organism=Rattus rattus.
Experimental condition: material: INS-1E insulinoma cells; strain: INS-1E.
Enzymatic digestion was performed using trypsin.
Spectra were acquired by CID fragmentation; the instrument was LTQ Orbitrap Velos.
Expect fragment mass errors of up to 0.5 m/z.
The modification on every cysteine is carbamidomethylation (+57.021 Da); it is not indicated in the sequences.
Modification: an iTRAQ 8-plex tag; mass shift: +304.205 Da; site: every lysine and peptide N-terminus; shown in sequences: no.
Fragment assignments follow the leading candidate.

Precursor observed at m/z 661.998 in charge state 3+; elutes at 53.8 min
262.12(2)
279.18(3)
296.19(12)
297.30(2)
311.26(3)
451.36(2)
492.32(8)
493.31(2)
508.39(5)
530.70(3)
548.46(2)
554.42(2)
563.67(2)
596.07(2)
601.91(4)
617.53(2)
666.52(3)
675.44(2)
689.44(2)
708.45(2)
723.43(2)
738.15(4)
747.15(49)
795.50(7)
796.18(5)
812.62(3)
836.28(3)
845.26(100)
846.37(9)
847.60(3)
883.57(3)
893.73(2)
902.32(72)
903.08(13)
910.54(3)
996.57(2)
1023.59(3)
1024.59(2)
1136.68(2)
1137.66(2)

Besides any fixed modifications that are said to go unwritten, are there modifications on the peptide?
Yes, oxidation on M6.

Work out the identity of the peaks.
279.18 → y2-NH3
296.19 → y2
617.53 → b8 2+
666.52 → b3
723.43 → b4
738.15 → b11-H2O 2+
747.15 → b11 2+
795.50 → b12 2+
845.26 → b13 2+
902.32 → b14 2+

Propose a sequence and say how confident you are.
FVDGLM(ox)IHSGDPVNY
Assignment confidence: very likely, 95%